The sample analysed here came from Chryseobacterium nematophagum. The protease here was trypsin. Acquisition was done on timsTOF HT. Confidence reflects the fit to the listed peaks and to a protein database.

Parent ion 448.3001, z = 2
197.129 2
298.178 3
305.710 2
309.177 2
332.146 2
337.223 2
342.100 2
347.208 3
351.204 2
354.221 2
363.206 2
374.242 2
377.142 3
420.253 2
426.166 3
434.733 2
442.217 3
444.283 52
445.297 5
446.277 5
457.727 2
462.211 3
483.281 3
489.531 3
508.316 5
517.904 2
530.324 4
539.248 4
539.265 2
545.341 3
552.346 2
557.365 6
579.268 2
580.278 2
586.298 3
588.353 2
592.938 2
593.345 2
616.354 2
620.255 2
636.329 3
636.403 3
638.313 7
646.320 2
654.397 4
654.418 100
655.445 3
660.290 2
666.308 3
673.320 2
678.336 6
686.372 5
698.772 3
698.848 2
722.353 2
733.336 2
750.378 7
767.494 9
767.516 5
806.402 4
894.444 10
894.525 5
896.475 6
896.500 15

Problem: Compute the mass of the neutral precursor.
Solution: First m/z − 1.00728, then × 2: 894.586 Da.

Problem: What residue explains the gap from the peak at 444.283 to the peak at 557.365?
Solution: The gap equals 113.082 and corresponds to leucine or isoleucine (L/I), which has a residue mass of 113.084.

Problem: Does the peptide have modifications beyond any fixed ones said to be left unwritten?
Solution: No, nothing to report.

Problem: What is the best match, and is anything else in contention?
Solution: KIPIPVTK
Certainty: fairly high

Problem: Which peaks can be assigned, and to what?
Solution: 197.129 int PV; 298.178 int PVT; 444.283 y4; 508.316 int PIPVT; 557.365 y5; 636.403 y6-H2O; 654.418 y6; 767.494 y7

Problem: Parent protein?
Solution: Uncharacterized protein (D1631_15135, A0A3M7TJ89), residues 114 to 121 (not unique: other genes encoding it, 1).

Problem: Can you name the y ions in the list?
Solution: y4, y5, y6 and y7.